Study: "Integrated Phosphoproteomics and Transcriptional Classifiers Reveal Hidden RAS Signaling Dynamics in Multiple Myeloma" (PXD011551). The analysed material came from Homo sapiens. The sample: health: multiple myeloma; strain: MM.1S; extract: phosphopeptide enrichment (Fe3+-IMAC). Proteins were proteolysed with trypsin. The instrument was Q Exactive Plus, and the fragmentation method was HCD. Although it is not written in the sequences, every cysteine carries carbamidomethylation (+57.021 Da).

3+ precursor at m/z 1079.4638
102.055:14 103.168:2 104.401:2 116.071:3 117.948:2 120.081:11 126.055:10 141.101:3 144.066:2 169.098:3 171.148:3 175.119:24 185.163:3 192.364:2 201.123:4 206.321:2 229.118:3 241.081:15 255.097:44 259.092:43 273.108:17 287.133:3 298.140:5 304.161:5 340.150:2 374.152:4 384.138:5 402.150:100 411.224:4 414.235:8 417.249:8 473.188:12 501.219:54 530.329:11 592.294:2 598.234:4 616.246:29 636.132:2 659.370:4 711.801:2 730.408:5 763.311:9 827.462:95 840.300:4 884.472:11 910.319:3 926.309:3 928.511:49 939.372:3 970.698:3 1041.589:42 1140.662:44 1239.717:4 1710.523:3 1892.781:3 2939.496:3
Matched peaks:
y(1)+	175.12
y(2)+	304.16
y(3)+	417.25
y(4)+	530.33
y(5)+	659.37
y(6)+	730.41
y(7)+	827.46
y(7)++	414.24
y(8)+	928.51
y(9)+	1041.59
y(10)+	1140.66
y(11)+	1239.72
b(1)+	144.07
b(2)+	273.11
b(3)+	402.15
b(4)+	501.22
b(5)+	616.25
b(6)+	763.31
y(2)-NH3+	287.13
b(2)-H2O+	255.10
b(3)-H2O+	384.14
b(5)-H2O+	598.23
a(1)+	116.07
a(3)+	374.15
int(PA-CO)	141.10
int(PA)	169.10
int(EV-CO)	201.12
int(EV)	229.12
int(EE-H2O)	241.08
int(EE)	259.09
int(PAE)	298.14
int(PAEL)	411.22
int(EEVD)	473.19
immonium E	102.06
immonium F	120.08
Candidate: (+42.01)-TEEVDFLGQDS(+79.97)DGGS(+79.97)EEVVLTPAELIER (secure, 99%)
Modifications: acetylation on the N-terminus, phosphorylation on S11 and phosphorylation on S15 | Calculated monoisotopic mass: 3235.3735 Da | Share of listed intensity explained: 91% | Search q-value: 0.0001 | Protein: DNA replication complex GINS protein SLD5 (GINS4, Q9BRT9) | Location: 2-29 | Taxon: Homo sapiens | Neutral mass: 3235.370 Da